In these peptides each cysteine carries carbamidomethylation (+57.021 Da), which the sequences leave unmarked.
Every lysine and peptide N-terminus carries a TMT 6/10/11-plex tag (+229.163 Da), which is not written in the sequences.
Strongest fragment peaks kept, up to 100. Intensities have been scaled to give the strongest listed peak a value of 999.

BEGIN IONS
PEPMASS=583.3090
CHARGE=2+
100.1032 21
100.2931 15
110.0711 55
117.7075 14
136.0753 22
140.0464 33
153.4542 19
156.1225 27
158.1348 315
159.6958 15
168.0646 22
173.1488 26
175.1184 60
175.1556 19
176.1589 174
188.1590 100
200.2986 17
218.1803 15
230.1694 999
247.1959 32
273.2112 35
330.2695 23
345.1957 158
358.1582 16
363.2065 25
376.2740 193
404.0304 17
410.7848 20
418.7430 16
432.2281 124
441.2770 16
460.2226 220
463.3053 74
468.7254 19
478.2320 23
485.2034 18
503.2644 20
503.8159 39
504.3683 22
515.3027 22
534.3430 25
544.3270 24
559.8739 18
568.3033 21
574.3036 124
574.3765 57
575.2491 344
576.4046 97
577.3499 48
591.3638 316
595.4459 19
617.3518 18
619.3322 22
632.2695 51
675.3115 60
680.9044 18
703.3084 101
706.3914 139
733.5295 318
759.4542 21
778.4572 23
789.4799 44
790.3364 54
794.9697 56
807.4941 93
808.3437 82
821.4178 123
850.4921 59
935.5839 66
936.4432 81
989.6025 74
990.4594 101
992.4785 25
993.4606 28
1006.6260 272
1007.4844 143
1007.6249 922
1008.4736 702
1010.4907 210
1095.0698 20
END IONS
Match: DDDGASK
Assignment confidence: almost certain
Molecular formula: C42[13C]8H82N10[15N]2O19; Intensity explained: 38%
Peaks accounted for: cleaved tag (230.1694) | b1 (345.1957) | y1 (376.2740) | a2 (432.2281) | b2 (460.2226) | y2 (463.3053) | y3 (534.3430) | p-H2O^2+ (574.3036) | b3 (575.2491) | y4 (591.3638) | b4 (632.2695) | a5 (675.3115) | b5 (703.3084) | y5 (706.3914) | b6 (790.3364) | y6 (821.4178)

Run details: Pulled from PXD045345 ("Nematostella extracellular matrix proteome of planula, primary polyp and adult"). The sample was obtained from Nematostella vectensis. The protein sample was treated with trypsin for digestion. The measurements were made on Q Exactive.